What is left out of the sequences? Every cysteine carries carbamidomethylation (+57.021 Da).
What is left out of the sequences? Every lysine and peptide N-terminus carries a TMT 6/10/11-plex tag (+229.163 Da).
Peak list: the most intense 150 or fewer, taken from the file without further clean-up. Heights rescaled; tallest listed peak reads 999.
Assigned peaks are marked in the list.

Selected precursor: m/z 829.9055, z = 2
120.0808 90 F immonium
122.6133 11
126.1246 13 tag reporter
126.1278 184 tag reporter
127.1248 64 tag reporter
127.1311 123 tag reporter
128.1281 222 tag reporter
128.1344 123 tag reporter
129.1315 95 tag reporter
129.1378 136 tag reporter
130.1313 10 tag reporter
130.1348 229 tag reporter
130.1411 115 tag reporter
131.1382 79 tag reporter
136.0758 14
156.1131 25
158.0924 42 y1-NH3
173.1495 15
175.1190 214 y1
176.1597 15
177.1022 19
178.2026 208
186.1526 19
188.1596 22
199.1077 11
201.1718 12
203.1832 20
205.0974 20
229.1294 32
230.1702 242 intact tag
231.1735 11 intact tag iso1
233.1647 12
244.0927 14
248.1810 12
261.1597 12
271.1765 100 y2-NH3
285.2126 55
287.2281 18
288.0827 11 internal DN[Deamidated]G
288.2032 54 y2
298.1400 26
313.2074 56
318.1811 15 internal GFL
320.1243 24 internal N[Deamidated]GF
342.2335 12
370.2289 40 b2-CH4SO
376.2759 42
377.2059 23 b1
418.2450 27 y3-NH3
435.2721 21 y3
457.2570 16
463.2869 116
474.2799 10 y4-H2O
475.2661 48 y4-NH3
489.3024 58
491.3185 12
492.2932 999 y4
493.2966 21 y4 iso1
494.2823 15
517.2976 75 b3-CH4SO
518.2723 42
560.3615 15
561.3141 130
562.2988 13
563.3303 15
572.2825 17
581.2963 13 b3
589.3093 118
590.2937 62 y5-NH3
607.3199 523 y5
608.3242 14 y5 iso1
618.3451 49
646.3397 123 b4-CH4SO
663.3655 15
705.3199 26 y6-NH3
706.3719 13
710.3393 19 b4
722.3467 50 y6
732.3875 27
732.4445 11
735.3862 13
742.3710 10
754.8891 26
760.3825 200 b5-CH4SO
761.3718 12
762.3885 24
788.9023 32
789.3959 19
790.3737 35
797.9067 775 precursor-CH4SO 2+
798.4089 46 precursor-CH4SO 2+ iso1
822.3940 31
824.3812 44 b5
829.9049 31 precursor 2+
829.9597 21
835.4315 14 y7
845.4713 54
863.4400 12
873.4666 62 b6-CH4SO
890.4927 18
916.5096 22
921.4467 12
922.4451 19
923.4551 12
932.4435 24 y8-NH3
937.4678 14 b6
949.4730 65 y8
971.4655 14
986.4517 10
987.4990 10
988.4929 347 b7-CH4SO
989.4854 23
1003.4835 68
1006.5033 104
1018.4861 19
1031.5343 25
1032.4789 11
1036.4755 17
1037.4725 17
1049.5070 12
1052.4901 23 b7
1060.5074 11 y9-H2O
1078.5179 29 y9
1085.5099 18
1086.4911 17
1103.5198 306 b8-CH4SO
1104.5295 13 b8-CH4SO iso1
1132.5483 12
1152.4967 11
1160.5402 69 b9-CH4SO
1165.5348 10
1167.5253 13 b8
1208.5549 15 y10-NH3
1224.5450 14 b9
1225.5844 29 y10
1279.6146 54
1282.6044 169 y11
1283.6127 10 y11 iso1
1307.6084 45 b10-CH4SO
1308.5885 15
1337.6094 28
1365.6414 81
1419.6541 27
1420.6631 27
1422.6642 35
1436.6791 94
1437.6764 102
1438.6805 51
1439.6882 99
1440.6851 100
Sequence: M[Oxidation]GFENIDN[Deamidated]GFLR - 99%
Mods: oxidation on M1 and deamidation on N8; Calculated monoisotopic mass: 1657.7973 Da; Precursor mass error: -0.5 ppm; Intensity explained: 70%; Cleavages seen: 11 of 11; Source protein: Peroxisomal acyl-coenzyme A oxidase 2 (Acox2, Q9QXD1); Residues: 245-256; Stretches of unproven order: none

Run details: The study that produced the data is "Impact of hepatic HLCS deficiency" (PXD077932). The origin of the sample is Mus musculus. The sample: run type: fraction series; material: liver; genotype: Hlcs floxed; time: 24 h fasted; tmt mix: eGFP-injected control and iCre-injected Hlcs liver knockout; fraction: 16. Proteolysis: trypsin. Fragmentation: HCD; instrument: Orbitrap Fusion Lumos.